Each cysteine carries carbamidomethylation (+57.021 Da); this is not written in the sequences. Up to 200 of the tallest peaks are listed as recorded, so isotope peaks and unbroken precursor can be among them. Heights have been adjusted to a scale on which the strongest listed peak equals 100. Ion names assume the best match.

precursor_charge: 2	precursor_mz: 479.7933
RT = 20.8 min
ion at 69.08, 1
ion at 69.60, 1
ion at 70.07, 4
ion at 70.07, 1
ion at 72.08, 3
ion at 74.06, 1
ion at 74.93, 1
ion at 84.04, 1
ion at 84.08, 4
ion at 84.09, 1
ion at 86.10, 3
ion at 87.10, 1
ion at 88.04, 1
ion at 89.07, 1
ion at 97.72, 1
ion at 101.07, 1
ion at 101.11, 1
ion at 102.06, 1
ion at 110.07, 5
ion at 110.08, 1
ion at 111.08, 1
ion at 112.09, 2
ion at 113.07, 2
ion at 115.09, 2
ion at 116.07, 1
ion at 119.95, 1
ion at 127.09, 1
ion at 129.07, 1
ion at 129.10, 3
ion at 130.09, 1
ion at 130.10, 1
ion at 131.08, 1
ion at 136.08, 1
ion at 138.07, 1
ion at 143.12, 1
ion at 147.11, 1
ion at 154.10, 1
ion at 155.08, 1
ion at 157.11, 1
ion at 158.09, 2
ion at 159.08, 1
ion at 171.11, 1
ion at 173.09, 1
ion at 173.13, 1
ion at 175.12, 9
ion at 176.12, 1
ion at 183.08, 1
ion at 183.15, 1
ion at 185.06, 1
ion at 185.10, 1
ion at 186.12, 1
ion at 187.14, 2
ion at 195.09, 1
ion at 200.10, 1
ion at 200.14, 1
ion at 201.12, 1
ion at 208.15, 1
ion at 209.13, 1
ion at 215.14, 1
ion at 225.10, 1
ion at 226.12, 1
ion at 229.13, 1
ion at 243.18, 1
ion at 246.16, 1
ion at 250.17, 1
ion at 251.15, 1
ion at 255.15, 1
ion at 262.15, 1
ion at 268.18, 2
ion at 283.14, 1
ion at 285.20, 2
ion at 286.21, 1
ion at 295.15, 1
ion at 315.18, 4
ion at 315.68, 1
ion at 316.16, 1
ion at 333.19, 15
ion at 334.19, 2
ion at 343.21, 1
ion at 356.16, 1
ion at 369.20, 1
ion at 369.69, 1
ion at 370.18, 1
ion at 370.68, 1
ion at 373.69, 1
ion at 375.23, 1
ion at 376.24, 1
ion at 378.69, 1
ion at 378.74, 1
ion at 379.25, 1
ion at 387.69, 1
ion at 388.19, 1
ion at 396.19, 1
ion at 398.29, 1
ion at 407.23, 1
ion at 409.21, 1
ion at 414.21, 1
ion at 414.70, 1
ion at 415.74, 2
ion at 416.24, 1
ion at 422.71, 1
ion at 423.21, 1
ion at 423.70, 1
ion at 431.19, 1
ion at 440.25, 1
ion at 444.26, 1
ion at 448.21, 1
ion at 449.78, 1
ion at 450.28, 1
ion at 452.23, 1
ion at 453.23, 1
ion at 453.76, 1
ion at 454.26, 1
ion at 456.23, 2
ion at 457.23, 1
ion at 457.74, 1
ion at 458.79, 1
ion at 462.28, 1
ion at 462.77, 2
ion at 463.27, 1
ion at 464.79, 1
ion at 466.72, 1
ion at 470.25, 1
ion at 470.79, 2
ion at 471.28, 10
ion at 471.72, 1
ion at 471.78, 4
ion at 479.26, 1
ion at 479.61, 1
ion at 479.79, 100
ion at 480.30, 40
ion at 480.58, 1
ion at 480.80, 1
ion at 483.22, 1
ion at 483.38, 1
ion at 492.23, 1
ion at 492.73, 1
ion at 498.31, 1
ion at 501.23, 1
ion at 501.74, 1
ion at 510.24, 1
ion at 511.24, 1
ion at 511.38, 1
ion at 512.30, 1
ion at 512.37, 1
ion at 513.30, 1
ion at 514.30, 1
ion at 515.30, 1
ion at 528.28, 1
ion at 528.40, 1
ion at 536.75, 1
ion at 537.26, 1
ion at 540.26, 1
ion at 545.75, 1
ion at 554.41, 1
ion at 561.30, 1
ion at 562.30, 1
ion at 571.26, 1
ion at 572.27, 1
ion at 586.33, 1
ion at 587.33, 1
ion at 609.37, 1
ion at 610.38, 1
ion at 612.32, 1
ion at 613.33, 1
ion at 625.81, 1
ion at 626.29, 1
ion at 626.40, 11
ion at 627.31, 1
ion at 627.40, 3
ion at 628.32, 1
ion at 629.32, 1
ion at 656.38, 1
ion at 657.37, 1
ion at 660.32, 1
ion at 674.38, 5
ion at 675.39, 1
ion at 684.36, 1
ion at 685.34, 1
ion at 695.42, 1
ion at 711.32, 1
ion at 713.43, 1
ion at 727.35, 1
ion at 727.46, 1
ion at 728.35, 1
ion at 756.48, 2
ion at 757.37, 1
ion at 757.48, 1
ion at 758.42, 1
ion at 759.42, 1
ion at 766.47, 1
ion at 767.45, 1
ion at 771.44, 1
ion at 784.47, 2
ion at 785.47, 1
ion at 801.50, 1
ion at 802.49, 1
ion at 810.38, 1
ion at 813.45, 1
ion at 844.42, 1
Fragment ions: 175.12: y1+ +R | 246.16: y2+ +A | 333.19: y3+ +S | 448.21: y4+ +D | 561.30: y5+ +I | 674.38: y6+ +I | 415.74: y7++ +R | 285.20: b2+ +KR | 398.29: b3+ +I | 511.38: b4+ +I | 626.40: b5+ +D | 713.43: b6+ +S | 784.47: b7+ +A | 157.11: y1-H2O+ | 158.09: y1-NH3+ | 229.13: y2-NH3+ | 315.18: y3-H2O+ | 316.16: y3-NH3+ | 431.19: y4-NH3+ | 813.45: y7-NH3+ | 407.23: y7-NH3++ | 268.18: b2-NH3+ | 609.37: b5-NH3+ | 695.42: b6-H2O+ | 101.11: a1+ | 483.38: a4+ | 756.48: a7+ | 470.79: precursor-H2O++ | 471.28: precursor-NH3++ | 479.79: precursor++ | 131.08: internal SA-CO | 159.08: internal SA | 498.31: internal RIID | 84.08: immonium K-NH3 | 86.10: immonium L/I | 88.04: immonium D | 112.09: immonium R-NH3 | 87.10: immonium L/I 13C | 176.12: y1+ 13C | 286.21: b2+ 13C | 334.19: y3+ 13C | 471.78: precursor-NH3++ 13C | 480.30: precursor++ 13C | 480.80: precursor++ 13C2 | 562.30: y5+ 13C | 610.38: b5-NH3+ 13C | 627.40: b5+ 13C | 675.39: y6+ 13C | 757.48: a7+ 13C | 785.47: b7+ 13C
Candidates:
#1 KRIIDSAR - near certain
Chemical formula: C40H75N15O12
Error: +0.1 ppm
Share of listed intensity explained: 74%
Source protein: 14-3-3 protein sigma (SFN, P31947)
Precursor neutral mass: 957.572 Da
Order not fixed by the main ion series: none

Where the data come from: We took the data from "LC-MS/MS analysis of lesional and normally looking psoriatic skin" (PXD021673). The sample is from Homo sapiens. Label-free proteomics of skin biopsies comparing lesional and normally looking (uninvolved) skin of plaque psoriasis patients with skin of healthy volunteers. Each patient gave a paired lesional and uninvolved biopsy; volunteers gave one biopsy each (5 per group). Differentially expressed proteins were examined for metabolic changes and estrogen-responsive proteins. Sample details: material: healthy skin; clinical group: healthy volunteer. For digestion, trypsin was used. Peptides were fragmented with HCD and the spectra were recorded on Q Exactive.